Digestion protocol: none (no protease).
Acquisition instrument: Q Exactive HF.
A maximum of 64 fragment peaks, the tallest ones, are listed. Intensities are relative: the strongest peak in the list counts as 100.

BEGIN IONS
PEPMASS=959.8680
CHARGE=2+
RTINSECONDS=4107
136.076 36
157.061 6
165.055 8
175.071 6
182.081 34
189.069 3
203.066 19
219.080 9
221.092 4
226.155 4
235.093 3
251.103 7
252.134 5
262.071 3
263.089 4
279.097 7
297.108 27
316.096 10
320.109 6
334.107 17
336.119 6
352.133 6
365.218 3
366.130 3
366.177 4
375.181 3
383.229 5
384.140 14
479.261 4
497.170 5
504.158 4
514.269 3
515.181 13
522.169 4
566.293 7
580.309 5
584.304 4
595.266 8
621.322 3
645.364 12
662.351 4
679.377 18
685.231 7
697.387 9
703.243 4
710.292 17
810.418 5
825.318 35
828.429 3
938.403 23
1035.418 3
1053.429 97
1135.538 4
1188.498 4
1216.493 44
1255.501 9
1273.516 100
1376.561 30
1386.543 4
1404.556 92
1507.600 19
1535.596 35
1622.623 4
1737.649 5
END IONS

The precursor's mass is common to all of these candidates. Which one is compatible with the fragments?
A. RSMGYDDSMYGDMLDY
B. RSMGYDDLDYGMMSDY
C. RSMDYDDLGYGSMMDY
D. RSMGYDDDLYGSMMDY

Result: B, RSMGYDDLDYGMMSDY. Count of matched b and y ions: 8 for A, 17 for B, 9 for C and 12 for D.

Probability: 99%
Marked peaks: 136.076: imm(Y), 175.071: internal-SD-CO, 182.081: y1, 189.069: internal-MG, 203.066: internal-SD, 219.080: internal-SM, 221.092: internal-GY, 235.093: internal-MM-CO, 263.089: internal-MM, 279.097: y2-H2O, 297.108: y2, 316.096: internal-MSD-H2O, 320.109: internal-GMM, 334.107: internal-MSD, 336.119: internal-GYD, 352.133: internal-MGY, 366.130: y3-H2O, 375.181: b3, 384.140: y3, 497.170: y4-H2O, 515.181: y4, 595.266: b5, 685.231: y6-H2O, 703.243: y6, 710.292: b6, 825.318: b7, 938.403: b8, 1035.418: b9-H2O, 1053.429: b9, 1188.498: a10, 1216.493: b10, 1255.501: b11-H2O, 1273.516: b11, 1376.561: a12, 1386.543: b12-H2O, 1404.556: b12, 1507.600: a13, 1535.596: b13, 1622.623: b14, 1737.649: b15